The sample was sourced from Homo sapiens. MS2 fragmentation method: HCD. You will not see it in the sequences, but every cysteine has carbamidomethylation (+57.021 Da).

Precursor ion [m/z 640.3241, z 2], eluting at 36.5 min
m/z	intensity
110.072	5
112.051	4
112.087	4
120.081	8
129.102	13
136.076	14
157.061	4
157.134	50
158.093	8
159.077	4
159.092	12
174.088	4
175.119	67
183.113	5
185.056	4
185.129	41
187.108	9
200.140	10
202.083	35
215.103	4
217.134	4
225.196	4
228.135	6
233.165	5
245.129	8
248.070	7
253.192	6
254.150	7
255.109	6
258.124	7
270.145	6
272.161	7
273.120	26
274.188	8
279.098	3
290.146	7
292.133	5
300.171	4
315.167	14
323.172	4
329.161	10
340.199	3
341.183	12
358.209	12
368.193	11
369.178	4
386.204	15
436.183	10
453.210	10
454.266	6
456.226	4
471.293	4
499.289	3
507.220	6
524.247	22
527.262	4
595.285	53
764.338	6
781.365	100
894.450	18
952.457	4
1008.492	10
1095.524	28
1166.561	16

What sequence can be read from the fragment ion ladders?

The precursor ion (m/z 640.3241, charge 2+) has a neutral mass of 1278.634 Da.

Reading from the C-terminal end, the y series starts at water plus a proton (19.018):
y1 175.119: +156.101 = R
y2 290.146: +115.027 = D
y3 453.210: +163.064 = Y
y4 524.247: +71.037 = A
y5 595.285: +71.038 = A
y6 781.365: +186.080 = W
y7 894.450: +113.085 = L/I
y8 1008.492: +114.042 = N
y9 1095.524: +87.032 = S
y10 1166.561: +71.037 = A
Delta (MH+ - last y): 113.08 = L/I

b series (read from the N-terminus; start 1.007, a proton):
b2 185.129: +184.122 = maybe A + L/I; order not shown
b3 272.161: +87.032 = S
b4 386.204: +114.043 = N
b5 499.289: +113.085 = L/I

Answer: the peptide is IASNIWAAYDR, with calculated mass 1278.636 Da. The steps do not tell L from I, so the letters chosen there are not shown by the ladders.

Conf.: 99%
Ions assigned: 112.087 [imm. R-NH3]; 136.076 [imm. Y]; 157.134 [a2]; 158.093 [y1-NH3]; 159.077 [internal-AS]; 159.092 [imm. W]; 174.088 [internal-SN-CO]; 175.119 [y1]; 185.129 [b2]; 200.140 [internal-NI-CO]; 202.083 [internal-SN]; 228.135 [internal-NI]; 254.150 [b3-H2O]; 258.124 [internal-WA]; 272.161 [b3]; 273.120 [y2-NH3]; 279.098 [internal-YD]; 290.146 [y2]; 300.171 [internal-IW]; 315.167 [internal-SNI]; 329.161 [internal-WAA]; 358.209 [a4]; 368.193 [b4-H2O]; 369.178 [b4-NH3]; 386.204 [b4]; 436.183 [y3-NH3]; 453.210 [y3]; 471.293 [a5]; 499.289 [b5]; 507.220 [y4-NH3]; 524.247 [y4]; 595.285 [y5]; 764.338 [y6-NH3]; 781.365 [y6]; 894.450 [y7]; 1008.492 [y8]; 1095.524 [y9]; 1166.561 [y10]